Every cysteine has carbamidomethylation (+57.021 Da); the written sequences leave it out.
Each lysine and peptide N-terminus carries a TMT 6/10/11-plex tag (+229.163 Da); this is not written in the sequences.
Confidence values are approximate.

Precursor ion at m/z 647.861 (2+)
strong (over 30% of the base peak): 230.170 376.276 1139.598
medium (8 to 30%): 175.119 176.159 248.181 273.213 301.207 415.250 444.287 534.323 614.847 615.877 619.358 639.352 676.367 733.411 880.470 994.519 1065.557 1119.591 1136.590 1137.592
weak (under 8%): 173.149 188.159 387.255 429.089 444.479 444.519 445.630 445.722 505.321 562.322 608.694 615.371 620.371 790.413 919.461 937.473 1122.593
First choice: ANFNNEK
ID confidence: firm, 99%
Modifications: only the fixed ones
Monoisotopic mass: 1293.7083 Da
Intensity explained: 52%
Protein: acylphosphatase (Acyp1, A0A0G2K899)
Residues: 194-200
Organism: Rattus norvegicus
Peak labels: {"376.28": "y1", "505.32": "y2", "619.36": "y3", "733.41": "y4", "880.47": "y5", "994.52": "y6", "301.21": "b1", "415.25": "b2", "562.32": "b3", "676.37": "b4", "790.41": "b5", "919.46": "b6", "273.21": "a1", "387.26": "a2", "534.32": "a3", "639.35": "precursor-NH3^2+", "230.17": "tag ion"}

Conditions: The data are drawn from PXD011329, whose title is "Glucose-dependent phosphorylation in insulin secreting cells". The sample originates from Rattus norvegicus. Sample conditions: strain: INS-1E; material: cell lysate; medium: Krebs-Ringer bicarbonate HEPES buffer; multiplexed conditions: high glucose 16.7 mM and low glucose 2.5 mM at 5, 30 and 60 min. The peptides result from digestion with trypsin. The instrument used was LTQ Orbitrap Elite.